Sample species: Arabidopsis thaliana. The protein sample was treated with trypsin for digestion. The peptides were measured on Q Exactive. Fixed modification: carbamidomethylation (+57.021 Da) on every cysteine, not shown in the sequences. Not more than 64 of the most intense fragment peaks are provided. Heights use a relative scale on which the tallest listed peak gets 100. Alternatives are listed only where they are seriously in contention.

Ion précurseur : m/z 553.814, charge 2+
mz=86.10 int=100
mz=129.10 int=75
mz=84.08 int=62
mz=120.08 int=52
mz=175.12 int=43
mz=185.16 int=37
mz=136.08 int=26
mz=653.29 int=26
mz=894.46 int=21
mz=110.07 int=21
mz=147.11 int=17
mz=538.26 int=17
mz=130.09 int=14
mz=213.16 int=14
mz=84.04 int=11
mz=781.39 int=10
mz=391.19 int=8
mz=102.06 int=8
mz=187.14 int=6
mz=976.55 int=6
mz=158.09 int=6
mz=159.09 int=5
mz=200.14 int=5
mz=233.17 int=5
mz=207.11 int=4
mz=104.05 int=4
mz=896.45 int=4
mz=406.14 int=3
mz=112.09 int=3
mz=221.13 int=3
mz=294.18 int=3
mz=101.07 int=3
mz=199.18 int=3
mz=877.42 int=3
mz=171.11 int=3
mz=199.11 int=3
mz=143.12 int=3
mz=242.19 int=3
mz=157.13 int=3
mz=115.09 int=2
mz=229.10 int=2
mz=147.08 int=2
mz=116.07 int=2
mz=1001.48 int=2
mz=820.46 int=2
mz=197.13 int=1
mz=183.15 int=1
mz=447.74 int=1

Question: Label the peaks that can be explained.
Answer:
- y1 +R, 175.12
- y3 +TD, 391.19
- y4 +F, 538.26
- y5 +D, 653.29
- y6 +K, 781.39
- y7 +L, 894.46
- y7^2+, 447.74
- b2 +VI, 213.16
- y1-NH3, 158.09
- a2, 185.16
- int LK, 242.19
- imm(K-NH3), 84.08
- imm(L/I), 86.10
- imm(R-NH3), 112.09
- imm(F), 120.08

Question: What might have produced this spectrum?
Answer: VILKDFTDR (99%)